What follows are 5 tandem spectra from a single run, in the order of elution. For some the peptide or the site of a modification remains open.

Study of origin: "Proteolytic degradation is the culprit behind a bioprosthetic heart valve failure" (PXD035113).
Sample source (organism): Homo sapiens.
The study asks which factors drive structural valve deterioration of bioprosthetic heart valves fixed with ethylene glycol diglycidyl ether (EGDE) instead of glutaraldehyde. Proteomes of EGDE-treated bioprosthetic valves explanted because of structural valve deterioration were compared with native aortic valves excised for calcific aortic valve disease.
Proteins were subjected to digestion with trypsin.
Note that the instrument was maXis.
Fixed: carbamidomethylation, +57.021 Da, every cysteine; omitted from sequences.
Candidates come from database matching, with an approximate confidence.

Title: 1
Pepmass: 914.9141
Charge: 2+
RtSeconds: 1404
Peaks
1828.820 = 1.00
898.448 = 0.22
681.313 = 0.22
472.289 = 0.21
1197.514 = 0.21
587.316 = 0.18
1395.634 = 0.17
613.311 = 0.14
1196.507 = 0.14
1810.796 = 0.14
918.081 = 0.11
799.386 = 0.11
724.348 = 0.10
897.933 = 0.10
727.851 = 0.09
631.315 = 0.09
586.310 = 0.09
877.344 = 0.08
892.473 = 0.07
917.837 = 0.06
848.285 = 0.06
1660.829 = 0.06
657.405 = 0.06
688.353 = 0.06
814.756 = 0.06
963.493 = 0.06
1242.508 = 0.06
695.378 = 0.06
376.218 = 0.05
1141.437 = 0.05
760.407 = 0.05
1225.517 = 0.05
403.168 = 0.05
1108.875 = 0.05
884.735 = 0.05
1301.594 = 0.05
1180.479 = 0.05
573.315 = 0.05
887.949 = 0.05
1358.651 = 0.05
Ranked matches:
* SSTTGPWCYTTDPTVR: 90%
Mass error: +2.1 ppm | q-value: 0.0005 | Protein: Prothrombin (F2, P00734) | Position in protein: 162-177 | Taxon: Homo sapiens | Residues the ladder does not order: S1-G5, P6-C8, Y9-T10, P13-R16
Matched peaks: 472.29 is y4 | 587.32 is y5 | 688.35 is y6 | 877.34 is b8 | 1242.51 is b11 | 1395.63 is y11 | 1828.82 is precursor

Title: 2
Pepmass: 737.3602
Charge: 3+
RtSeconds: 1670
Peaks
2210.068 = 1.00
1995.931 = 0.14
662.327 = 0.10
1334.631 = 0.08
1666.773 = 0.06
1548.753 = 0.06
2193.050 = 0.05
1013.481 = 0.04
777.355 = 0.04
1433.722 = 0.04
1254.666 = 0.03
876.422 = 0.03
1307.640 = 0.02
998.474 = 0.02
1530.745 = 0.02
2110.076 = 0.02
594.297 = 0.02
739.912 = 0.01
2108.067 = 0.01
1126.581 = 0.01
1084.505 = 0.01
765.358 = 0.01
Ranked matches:
* TLSELHCDKLHVDPENFR: 99%
Mass error: +0.1 ppm | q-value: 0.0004 | Protein: Hemoglobin subunit beta (HBB, P68871) | Position in protein: 88-105 | Taxon: Homo sapiens | Residues the ladder does not order: T1-L2, S3-L5, C7-D8, P14-R18
Matched peaks: 662.33 is y5 | 765.36 is y12²⁺ | 777.36 is y6 | 876.42 is y7 | 998.47 is y16²⁺ | 1013.48 is y8 | 1084.51 is b9 | 1126.58 is y9 | 1254.67 is y10 | 1433.72 is b12 | 1530.75 is b13-H2O | 1548.75 is b13 | 1666.77 is y13 | 1995.93 is y16 | 2210.07 is precursor

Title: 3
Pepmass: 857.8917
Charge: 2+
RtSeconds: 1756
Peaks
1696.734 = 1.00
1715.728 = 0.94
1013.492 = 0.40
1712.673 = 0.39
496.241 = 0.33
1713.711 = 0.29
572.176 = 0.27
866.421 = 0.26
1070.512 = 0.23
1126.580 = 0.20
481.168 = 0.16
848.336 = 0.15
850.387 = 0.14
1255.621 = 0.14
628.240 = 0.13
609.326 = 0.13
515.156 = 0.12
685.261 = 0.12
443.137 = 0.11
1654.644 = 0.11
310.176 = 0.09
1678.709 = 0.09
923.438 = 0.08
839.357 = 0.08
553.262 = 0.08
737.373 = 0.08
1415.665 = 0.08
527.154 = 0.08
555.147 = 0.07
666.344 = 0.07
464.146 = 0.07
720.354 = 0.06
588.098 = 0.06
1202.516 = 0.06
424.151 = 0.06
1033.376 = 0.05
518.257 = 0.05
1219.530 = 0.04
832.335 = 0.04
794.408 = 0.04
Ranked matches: unassigned

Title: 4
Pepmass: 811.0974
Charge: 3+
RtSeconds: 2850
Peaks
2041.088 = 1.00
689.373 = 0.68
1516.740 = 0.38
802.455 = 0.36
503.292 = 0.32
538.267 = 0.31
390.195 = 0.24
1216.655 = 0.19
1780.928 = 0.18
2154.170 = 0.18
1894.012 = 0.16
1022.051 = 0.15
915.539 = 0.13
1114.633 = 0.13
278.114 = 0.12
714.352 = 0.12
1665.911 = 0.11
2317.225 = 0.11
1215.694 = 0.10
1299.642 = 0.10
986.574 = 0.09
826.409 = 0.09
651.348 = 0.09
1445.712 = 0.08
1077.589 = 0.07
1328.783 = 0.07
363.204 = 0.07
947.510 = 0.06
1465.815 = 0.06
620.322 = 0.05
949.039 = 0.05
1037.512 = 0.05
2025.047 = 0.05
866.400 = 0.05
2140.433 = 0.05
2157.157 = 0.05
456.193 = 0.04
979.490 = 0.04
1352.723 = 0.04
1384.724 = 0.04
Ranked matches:
* [Carbamyl]-AYIFIDEAHITQALIWLSQR: 80%
* other: 20%
Matched peaks: 278.11 is b2 | 363.20 is a3 | 503.29 is y4 | 538.27 is b4 | 651.35 is b5 | 689.37 is y5 | 714.35 is b12-H2O²⁺ | 802.46 is y6 | 915.54 is y7 | 947.51 is y16²⁺ | 986.57 is y8 | 1077.59 is y18²⁺ | 1114.63 is y9 | 1215.69 is y10 | 1299.64 is b11-H2O | 1445.71 is b12 | 1465.82 is y12 | 1516.74 is b13 | 1665.91 is y14 | 1780.93 is y15 | 1894.01 is y16 | 2025.05 is b17-NH3 | 2041.09 is y17 | 2154.17 is y18 | 2317.23 is y19

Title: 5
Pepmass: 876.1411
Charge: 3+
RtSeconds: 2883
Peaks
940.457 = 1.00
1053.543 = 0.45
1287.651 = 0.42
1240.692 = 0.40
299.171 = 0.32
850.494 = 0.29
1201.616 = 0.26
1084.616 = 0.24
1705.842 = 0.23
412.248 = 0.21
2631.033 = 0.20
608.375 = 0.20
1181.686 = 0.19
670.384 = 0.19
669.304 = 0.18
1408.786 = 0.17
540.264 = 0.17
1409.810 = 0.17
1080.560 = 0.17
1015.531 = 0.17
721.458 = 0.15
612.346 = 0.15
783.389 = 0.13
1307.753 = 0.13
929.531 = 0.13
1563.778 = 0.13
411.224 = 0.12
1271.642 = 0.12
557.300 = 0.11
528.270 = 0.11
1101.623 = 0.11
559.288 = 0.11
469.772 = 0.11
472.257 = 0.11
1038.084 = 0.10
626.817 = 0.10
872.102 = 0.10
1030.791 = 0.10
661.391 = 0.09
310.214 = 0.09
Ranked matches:
* QGLLPVLESFK[Formyl]VSFLSALEEYTK: 90%
Mass error: +2.8 ppm | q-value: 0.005 | Protein: Apolipoprotein A-I (APOA1, P02647) | Position in protein: 240-262 | Taxon: Homo sapiens | Residues the ladder does not order: Q1-L3, P5-V6, S9-F10, S13-F14, S16-L18, Y21-K23
Matched peaks: 299.17 is b3 | 310.21 is LPV internal | 411.22 is y3 | 412.25 is b4 | 540.26 is y4 | 608.38 is b6 | 669.30 is y5 | 670.38 is b12²⁺ | 721.46 is b7 | 850.49 is b8 | 940.46 is y8 | 1053.54 is y9 | 1084.62 is b10 | 1240.69 is b11 | 1287.65 is y11 | 1408.79 is b13-H2O